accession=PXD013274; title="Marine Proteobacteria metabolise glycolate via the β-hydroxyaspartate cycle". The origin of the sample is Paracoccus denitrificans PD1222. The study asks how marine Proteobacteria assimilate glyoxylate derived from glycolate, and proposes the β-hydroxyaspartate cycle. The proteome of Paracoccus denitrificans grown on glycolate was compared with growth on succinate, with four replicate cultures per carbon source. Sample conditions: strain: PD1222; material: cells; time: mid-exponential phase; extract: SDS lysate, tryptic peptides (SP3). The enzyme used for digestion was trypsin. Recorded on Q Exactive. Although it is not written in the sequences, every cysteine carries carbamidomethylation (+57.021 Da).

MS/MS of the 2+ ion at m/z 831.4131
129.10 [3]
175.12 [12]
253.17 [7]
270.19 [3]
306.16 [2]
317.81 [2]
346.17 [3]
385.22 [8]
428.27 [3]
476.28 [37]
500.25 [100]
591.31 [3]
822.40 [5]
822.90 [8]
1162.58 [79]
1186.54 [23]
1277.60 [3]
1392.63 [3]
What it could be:
1. LRDDPMTLEDLSTR	0.90
Elemental formula: C68H116N20O26S | Precursor error: +1.6 ppm | Backbone bonds with an ion: 6 of 13 | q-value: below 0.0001 | Protein: RNA polymerase sigma factor RpoH (rpoH, A1B464) | Residues: 250-263 | Taxon: Paracoccus denitrificans | Precursor neutral mass: 1660.812 Da
Interpreted peaks:
- y1, 175.12
- b2-NH3, 253.17
- b2, 270.19
- y3-NH3, 346.17
- b3, 385.22
- y4, 476.28
- b4, 500.25
- y5, 591.31
- prec-H2O++, 822.40
- prec-NH3++, 822.90
- y10, 1162.58
- b10, 1186.54
- y11, 1277.60
- y12, 1392.63